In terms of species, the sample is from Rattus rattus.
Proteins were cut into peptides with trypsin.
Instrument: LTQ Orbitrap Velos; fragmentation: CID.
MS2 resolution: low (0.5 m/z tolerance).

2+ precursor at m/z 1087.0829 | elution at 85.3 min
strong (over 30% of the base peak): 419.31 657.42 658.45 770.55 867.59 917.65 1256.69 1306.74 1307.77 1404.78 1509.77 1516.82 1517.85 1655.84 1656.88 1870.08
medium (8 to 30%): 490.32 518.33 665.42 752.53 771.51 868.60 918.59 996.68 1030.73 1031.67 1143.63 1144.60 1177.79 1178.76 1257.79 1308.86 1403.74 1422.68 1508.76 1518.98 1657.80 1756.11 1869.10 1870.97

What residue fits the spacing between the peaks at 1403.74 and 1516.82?
The gap equals 113.08 and corresponds to leucine or isoleucine (L/I), which has a residue mass of 113.08.

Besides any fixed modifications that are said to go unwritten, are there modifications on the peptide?
Yes. Modification list: an iTRAQ 8-plex tag on the N-terminus.

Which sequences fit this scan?
1. (+304.21)-NVFSDEFIFLPGNTLR | 0.99

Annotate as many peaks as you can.
y6 657.42
y7 +L 770.55
y8 +F 917.65
y9 +I 1030.73
y10 +F 1177.79
y11 +E 1306.74
y13 +SD 1508.76
y14 +F 1655.84
b1 +(+304.21)-N 419.31
b2 +V 518.33
b3 +F 665.42
b5 +SD 867.59
b6 +E 996.68
b7 +F 1143.63
b8 +I 1256.69
b9 +F 1403.74
b10 +L 1516.82
y12-NH3 1404.78
b14-NH3 1869.10
a2 490.32
b4 or y7-H2O 752.53
y6 isotope 658.45
b5 isotope 868.60
y8 isotope 918.59
y9 isotope 1031.67
b8 isotope 1257.79

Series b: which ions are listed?
b1, b2, b3, b5, b6, b7, b8, b9 and b10.

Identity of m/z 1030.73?
The peak at m/z 1030.73 is the ion y9, which here means the last 9 residues (IFLPGNTLR), charge 1+.

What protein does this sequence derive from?
Dihydroxyacetone phosphate acyltransferase (Gnpat, Q9ES71, Rattus norvegicus), residues 518 to 533.